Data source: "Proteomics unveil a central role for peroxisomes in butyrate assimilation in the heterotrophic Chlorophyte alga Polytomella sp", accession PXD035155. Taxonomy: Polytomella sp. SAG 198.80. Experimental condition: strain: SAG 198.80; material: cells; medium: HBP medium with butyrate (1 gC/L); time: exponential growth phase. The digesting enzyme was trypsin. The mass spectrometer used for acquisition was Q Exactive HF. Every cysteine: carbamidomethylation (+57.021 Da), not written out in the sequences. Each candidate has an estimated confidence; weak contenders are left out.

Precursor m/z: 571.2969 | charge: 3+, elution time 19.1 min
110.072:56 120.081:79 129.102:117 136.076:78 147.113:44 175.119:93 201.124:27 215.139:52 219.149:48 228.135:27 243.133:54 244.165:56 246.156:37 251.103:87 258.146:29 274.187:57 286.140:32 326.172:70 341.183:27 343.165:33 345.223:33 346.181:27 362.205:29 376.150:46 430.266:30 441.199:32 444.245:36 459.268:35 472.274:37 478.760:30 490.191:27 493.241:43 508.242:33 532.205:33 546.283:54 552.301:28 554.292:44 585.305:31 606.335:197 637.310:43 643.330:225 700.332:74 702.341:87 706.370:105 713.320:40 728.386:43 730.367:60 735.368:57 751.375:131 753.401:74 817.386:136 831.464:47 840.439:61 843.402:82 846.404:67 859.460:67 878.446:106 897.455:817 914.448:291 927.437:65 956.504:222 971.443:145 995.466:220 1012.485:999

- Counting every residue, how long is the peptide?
  A total of 16 residues.

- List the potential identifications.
  GTVEGKKDGSFFINGR
Est. probability: 0.99

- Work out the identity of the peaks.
  120.08 -> immonium F; 175.12 -> y1; 201.12 -> int. TV; 228.14 -> int. IN; 258.15 -> b3; 286.14 -> int. VEG; 346.18 -> y3; 459.27 -> y4; 554.29 -> b6-H2O; 606.34 -> y5; 753.40 -> y6; 840.44 -> y7; 897.46 -> y8; 995.47 -> y9-NH3; 1012.49 -> y9

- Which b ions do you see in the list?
  b3.

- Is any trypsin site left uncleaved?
  2, namely after K6 and K7.

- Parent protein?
  Glyceraldehyde-3-phosphate dehydrogenase (PPAR00522_LOCUS9514, A0A7S0V1G1, Polytomella parva), residues 84 to 99 (not unique: other genes encoding it, 1).

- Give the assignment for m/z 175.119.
  At m/z 175.119 the ion is y1, which denotes the last residue (R), charge 1+.